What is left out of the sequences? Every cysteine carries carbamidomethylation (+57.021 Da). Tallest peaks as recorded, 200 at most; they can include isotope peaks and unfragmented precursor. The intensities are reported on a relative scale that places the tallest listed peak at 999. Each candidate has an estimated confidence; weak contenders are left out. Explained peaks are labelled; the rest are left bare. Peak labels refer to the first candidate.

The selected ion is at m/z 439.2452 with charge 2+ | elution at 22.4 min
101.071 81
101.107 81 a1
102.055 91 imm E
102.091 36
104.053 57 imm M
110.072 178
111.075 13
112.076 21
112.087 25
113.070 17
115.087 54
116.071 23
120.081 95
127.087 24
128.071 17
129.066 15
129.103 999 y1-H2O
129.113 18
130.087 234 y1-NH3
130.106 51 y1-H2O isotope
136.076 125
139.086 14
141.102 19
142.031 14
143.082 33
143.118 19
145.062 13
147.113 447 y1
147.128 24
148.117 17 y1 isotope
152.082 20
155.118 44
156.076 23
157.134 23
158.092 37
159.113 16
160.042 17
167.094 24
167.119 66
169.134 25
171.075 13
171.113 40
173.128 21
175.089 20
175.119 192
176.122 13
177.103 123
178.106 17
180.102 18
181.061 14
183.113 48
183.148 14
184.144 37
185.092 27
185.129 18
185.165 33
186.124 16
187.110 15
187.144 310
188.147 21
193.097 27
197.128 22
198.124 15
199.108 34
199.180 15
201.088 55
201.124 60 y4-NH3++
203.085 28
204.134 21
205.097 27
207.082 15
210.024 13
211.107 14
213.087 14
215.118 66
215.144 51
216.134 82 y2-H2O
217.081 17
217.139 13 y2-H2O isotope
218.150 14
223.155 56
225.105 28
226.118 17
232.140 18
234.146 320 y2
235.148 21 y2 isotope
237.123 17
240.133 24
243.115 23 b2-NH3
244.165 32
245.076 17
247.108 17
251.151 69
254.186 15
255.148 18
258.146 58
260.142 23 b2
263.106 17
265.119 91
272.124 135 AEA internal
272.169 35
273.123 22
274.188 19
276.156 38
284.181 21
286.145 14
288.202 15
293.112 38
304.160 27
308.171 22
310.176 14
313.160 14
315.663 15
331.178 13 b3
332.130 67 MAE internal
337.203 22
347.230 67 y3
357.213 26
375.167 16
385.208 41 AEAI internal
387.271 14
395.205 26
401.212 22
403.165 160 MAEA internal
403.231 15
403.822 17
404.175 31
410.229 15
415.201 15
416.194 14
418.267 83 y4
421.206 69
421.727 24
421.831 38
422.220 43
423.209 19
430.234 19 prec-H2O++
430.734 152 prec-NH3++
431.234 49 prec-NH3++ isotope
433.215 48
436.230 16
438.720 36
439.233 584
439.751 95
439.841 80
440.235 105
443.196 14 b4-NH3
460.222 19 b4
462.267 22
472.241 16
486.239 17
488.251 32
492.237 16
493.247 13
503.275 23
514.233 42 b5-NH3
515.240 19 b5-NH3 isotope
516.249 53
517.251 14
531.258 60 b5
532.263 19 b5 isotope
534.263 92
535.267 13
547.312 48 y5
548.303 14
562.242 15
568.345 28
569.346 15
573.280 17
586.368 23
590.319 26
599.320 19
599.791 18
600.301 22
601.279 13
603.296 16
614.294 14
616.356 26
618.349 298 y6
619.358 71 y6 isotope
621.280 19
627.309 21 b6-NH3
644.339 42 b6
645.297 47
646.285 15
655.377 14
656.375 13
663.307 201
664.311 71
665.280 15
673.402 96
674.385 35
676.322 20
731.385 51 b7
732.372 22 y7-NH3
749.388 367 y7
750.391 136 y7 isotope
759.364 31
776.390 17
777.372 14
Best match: KMAEAISK
Conf.: 99%
Other candidates: n/a
Formula: C37H68N10O12S
Precursor error: +2.2 ppm
Intensity explained: 43%
Bonds covered: 7 of 7
From protein: Molting fluid carboxypeptidase A (MF-CPA, Q60F93)
Protein positions: 397-404
Observed mass: 876.476 Da

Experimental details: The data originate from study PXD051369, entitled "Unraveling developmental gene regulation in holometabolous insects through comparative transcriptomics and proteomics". This sample is of Bombyx mori origin. Experimental condition: material: whole animal; time: pupa, day 3 post-pupation; stage: pupa. The protease here was trypsin. MS instrument: Orbitrap Exploris 480 | fragmentation: HCD.